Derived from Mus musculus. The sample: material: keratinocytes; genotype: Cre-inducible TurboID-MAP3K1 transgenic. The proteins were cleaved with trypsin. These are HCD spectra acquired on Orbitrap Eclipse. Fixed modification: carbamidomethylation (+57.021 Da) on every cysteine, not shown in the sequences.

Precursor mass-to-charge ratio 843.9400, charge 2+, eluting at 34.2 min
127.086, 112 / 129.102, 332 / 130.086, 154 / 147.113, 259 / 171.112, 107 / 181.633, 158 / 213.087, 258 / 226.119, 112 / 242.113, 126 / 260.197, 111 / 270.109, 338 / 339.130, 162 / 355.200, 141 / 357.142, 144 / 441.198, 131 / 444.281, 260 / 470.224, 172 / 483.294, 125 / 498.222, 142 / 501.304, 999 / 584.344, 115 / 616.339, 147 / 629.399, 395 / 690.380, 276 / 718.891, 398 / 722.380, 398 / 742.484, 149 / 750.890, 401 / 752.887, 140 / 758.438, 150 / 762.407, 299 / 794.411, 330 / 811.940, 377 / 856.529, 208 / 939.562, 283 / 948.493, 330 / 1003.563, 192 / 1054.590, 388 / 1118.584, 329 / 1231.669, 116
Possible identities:
* VSGPDLDM[Oxidation]NLKGPSLK	0.99
Formula: C72H123N19O25S
Monoisotopic mass: 1685.8658 Da
Error: -0.2 ppm
Matched intensity: 85%
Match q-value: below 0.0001
Neutral mass: 1685.865 Da
Marked peaks: 147.113 (y1), 260.197 (y2), 444.281 (y4), 501.304 (y5), 629.399 (y6), 742.484 (y7), 856.529 (y8), 1003.563 (y9), 1118.584 (y10), 1231.669 (y11), 616.339 (y11²⁺), 722.380 (y13²⁺), 750.890 (y14²⁺), 794.411 (y15²⁺), 129.102 (y1-H2O), 130.086 (y1-NH3), 483.294 (y5-H2O), 939.562 (y9-CH4SO), 1054.590 (y10-CH4SO), 584.344 (y11-CH4SO²⁺), 690.380 (y13-CH4SO²⁺), 718.891 (y14-CH4SO²⁺), 762.407 (y15-CH4SO²⁺), 226.119 (b3-H2O), 811.940 (parent-CH4SO²⁺), 213.087 (internal PD), 242.113 (internal SGP), 270.109 (internal GPD), 355.200 (internal GPSL), 357.142 (internal SGPD), 441.198 (internal PDLD)